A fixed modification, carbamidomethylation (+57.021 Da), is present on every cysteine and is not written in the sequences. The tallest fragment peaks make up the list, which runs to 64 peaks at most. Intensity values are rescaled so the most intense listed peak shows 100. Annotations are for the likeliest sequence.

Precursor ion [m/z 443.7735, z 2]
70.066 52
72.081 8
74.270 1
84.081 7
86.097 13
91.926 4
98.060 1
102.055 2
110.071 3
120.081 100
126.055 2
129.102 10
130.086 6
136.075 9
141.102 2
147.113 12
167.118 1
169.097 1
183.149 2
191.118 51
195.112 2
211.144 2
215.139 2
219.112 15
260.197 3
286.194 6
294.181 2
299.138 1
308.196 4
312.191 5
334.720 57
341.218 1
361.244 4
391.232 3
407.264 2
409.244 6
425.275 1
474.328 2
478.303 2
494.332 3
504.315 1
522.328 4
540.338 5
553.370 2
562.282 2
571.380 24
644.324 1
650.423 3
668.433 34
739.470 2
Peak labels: 120.081 (Imm-F), 334.720 (y6²⁺), 70.066 (Imm-P), 191.118 (a2), 668.433 (y6), 571.380 (y5), 219.112 (b2), 86.097 (Imm-L/I), 147.113 (y1), 129.102 (y1-H2O), 84.081 (Imm-K-NH3), 130.086 (y1-NH3), 286.194 (y5²⁺), 409.244 (int PPLT), 312.191 (int PLT), 361.244 (y3), 308.196 (int PPL), 522.328 (int PPLTL), 650.423 (y6-H2O), 260.197 (y2), 553.370 (y5-H2O), 211.144 (int PL), 474.328 (y4), 739.470 (y7), 141.102 (int AP-CO), 294.181 (int PLT-H2O), 215.139 (int LT), 183.149 (int PL-CO), 195.112 (int PP), 425.275 (int PLTL), 169.097 (int AP), 167.118 (int PP-CO)
Peptide call: FAPPLTLK
How sure: 0.99
Mods: none
Elemental formula: C44H71N9O10
Mass error: +0.1 ppm
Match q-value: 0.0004
Source protein: 4-aminobutyrate aminotransferase (COPRO5265_1072, B5Y9D6)
Location: 413-420

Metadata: The sample: organism: SEM1b microbial consortium (Ruminiclostridium thermocellum, Coprothermobacter proteolyticus, Methanothermobacter thermautotrophicus and others); material: cells from culture; medium: spruce cellulose medium; time: 13 h. For digestion, trypsin was used. Spectra were recorded on Q Exactive using HCD fragmentation.